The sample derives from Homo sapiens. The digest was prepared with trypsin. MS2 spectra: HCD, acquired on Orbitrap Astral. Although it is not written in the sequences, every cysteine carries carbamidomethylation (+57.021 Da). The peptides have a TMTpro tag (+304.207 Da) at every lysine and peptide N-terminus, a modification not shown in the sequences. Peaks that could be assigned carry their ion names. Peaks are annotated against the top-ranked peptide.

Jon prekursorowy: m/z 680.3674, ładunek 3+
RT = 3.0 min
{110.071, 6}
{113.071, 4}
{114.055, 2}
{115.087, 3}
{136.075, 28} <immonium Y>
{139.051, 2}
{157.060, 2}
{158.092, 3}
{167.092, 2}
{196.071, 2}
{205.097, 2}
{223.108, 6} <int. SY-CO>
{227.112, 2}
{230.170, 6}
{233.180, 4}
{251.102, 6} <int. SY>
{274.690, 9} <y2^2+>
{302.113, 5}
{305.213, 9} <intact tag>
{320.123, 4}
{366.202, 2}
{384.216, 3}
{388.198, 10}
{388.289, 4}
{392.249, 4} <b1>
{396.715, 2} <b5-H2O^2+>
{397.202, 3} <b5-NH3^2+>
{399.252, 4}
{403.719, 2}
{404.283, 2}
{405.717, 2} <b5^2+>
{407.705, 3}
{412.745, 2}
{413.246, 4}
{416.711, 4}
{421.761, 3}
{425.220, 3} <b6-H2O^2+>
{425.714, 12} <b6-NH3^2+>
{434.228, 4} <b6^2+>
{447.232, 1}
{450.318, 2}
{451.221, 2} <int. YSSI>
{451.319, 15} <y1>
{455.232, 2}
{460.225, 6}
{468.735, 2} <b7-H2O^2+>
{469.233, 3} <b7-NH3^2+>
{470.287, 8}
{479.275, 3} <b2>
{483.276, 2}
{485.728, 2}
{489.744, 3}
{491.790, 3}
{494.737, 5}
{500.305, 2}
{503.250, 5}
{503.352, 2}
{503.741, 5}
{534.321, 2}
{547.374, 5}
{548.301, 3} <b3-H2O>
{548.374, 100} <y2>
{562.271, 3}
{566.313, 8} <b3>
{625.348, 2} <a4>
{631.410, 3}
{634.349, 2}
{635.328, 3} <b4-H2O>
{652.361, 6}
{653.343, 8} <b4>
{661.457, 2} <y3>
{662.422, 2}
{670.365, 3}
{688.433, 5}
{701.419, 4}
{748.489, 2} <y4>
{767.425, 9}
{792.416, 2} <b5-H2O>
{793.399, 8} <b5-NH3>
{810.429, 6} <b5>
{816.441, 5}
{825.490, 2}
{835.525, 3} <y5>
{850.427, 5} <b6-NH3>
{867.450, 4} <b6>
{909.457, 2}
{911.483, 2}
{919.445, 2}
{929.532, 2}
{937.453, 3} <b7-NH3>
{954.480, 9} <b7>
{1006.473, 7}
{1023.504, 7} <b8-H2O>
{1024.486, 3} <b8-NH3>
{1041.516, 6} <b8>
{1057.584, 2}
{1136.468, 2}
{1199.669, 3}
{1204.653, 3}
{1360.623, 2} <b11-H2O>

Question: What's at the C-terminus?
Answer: That is lysine (K).

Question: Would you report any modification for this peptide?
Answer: Yes. The peptide carries the following: citrullination on R5.

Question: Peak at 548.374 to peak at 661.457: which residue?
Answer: The residue mass of leucine or isoleucine (L/I) is 113.084, which matches the gap of 113.083.

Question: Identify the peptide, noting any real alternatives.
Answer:
- SSSSR(cit)GSSYSSIPK - high

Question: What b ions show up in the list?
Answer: b1, b2, b3, b4, b5, b6, b7 and b8.

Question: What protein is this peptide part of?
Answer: Filamin-C (FLNC, Q14315), residues 2617 to 2630.

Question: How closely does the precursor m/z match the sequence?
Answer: Theory gives m/z 680.3682; the error is then -1.2 ppm.